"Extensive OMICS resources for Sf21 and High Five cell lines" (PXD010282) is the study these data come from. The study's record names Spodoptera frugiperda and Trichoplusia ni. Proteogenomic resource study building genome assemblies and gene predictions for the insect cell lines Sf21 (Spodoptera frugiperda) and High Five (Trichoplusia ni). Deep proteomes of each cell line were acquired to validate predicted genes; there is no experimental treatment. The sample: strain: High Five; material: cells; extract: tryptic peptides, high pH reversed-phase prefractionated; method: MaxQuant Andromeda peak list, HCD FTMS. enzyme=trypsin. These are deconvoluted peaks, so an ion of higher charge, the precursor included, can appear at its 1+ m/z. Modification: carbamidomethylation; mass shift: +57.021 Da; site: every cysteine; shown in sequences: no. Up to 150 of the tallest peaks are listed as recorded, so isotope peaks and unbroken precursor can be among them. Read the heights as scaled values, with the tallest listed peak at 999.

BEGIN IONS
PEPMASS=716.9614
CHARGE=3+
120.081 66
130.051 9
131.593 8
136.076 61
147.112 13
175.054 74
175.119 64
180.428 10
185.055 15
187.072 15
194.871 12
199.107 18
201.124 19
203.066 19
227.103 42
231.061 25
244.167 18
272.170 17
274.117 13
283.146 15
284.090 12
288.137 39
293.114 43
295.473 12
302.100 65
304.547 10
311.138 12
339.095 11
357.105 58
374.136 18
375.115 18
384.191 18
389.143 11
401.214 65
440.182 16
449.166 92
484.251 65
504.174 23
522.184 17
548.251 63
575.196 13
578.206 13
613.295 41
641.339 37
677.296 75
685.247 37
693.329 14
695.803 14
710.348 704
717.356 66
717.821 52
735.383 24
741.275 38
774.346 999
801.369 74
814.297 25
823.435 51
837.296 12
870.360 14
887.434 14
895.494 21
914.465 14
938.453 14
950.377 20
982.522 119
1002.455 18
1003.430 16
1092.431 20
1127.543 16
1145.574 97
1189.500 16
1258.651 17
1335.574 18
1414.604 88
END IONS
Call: DDGSFYEFGEDIPEM[Oxidation]PER, secure, 99%
Bonds covered: 12 of 17
Protein match: Asparagine--tRNA ligase, cytoplasmic (LOC113503013, A0A7E5WIQ6)
Species: Trichoplusia ni
Order not fixed by the main ion series: G3-S4, F8-E10, P16-E17
Annotated peaks: immonium F (120.081) | immonium Y (136.076) | y1 (175.119) | int GE (187.072) | int PE-CO (199.107) | a2 (203.066) | int PE (227.103) | b2 (231.061) | int FY-CO (283.146) | int GED-H2O (284.090) | int YE (293.114) | int GED (302.100) | int FY (311.138) | b4-H2O (357.105) | int PEM[Oxidation] (374.136) | b4 (375.115) | y3-NH3 (384.191) | y3 (401.214) | int FYE (440.182) | int FGED (449.166) | y4-CH4SO (484.251) | b5-H2O (504.174) | b5 (522.184) | y4 (548.251) | y5-CH4SO (613.295) | y5 (677.296) | b6 (685.247) | y6-CH4SO (710.348) | y6 (774.346) | b7 (814.297) | y7-CH4SO (823.435) | y7 (887.434) | y8-CH4SO (938.453) | y8 (1002.455) | y11 (1335.574)